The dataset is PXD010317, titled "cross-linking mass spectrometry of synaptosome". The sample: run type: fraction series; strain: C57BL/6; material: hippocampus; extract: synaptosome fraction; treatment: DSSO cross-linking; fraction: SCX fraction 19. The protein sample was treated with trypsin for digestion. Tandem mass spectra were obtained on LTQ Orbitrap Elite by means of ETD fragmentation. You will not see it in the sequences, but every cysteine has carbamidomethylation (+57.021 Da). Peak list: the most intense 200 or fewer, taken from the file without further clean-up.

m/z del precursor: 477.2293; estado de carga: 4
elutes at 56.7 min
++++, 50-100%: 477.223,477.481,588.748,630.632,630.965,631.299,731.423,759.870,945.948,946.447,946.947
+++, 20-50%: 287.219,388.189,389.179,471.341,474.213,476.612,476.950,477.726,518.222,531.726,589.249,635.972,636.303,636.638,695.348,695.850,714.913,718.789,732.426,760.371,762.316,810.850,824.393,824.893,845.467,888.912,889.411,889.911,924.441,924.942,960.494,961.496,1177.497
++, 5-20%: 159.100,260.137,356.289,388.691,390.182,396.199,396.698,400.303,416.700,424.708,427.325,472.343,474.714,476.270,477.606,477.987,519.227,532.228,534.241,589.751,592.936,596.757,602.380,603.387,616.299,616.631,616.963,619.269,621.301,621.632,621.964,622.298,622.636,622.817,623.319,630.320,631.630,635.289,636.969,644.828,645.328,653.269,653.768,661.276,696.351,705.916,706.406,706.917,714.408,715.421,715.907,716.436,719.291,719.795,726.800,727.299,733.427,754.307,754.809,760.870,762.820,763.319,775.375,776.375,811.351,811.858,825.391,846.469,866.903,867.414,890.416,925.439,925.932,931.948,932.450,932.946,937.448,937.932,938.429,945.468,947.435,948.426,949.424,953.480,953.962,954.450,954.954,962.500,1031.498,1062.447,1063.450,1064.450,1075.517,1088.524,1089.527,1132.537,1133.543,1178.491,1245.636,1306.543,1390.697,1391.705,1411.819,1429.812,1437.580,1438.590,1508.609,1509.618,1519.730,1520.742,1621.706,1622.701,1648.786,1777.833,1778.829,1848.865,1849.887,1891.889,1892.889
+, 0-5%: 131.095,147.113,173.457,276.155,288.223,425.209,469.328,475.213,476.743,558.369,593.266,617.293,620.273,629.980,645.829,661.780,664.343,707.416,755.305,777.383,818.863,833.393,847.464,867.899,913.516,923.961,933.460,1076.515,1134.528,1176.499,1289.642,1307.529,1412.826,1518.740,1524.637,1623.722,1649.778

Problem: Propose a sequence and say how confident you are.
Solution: LRIAMENDDGRTEEEK, 99%

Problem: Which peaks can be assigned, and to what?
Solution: 147.113 y1; 276.155 y2; 534.241 y4; 635.289 y5; 131.095 z1; 260.137 z2; 389.179 z3; 518.222 z4; 775.375 z6; 388.189 z6++; 416.700 z7++; 474.213 z8++; 1062.447 z9; 531.726 z9++; 1176.499 z10; 588.748 z10++; 653.269 z11++; 718.789 z12++; 754.307 z13++; 810.850 z14++; 287.219 c2; 400.303 c3; 471.341 c4; 602.380 c5; 731.423 c6; 845.467 c7; 960.494 c8; 1075.517 c9; 1132.537 c10; 644.828 c11++; 695.348 c12++; 1518.740 c13; 759.870 c13++; 824.393 c14++; 888.912 c15++; 519.227 z4+H; 620.273 z5+H; 776.375 z6+H; 948.426 z8+H; 1063.450 z9+H; 1177.497 z10+H; 1306.543 z11+H; 1437.580 z12+H; 1508.609 z13+H; 1621.706 z14+H; 635.972 p+++; 288.223 c2 isotope; 388.691 z6++ isotope; 390.182 z3 isotope; 472.343 c4 isotope; 474.714 z8++ isotope; 475.213 z8++ 2nd isotope; 532.228 z9++ isotope; 589.249 z10++ isotope; 589.751 z10++ 2nd isotope; 603.387 c5 isotope; 636.303 p+++ isotope; 636.638 p+++ 2nd isotope; 636.969 p+++ 3rd isotope; 645.328 c11++ isotope; 645.829 c11++ 2nd isotope; 653.768 z11++ isotope; 695.850 c12++ isotope; 696.351 c12++ 2nd isotope; 719.291 z12++ isotope; 719.795 z12++ 2nd isotope; 732.426 c6 isotope; 733.427 c6 2nd isotope; 754.809 z13++ isotope; 755.305 z13++ 2nd isotope; 760.371 c13++ isotope; 760.870 c13++ 2nd isotope; 777.383 z6+H isotope; 811.351 z14++ isotope; 811.858 z14++ 2nd isotope; 824.893 c14++ isotope; 825.391 c14++ 2nd isotope; 846.469 c7 isotope; 889.411 c15++ isotope; 889.911 c15++ 2nd isotope; 890.416 c15++ 3rd isotope; 949.424 z8+H isotope; 961.496 c8 isotope; 962.500 c8 2nd isotope; 1064.450 z9+H isotope; 1076.515 c9 isotope; 1133.543 c10 isotope; 1178.491 z10+H isotope; 1438.590 z12+H isotope; 1509.618 z13+H isotope; 1622.701 z14+H isotope

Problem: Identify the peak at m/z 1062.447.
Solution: The peak at m/z 1062.447 is assigned to z9, which represents the last 9 residues (DDGRTEEEK), charge 1+.

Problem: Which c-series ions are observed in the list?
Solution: c2, c3, c4, c5, c6, c7, c8, c9, c10, c11, c12, c13, c14 and c15.

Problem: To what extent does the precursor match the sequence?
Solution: Calculated m/z 477.2297 implies an error of -0.9 ppm.

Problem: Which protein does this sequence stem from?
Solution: Ataxin-2-like protein (Atxn2l, Q7TQH0), residues 309 to 324.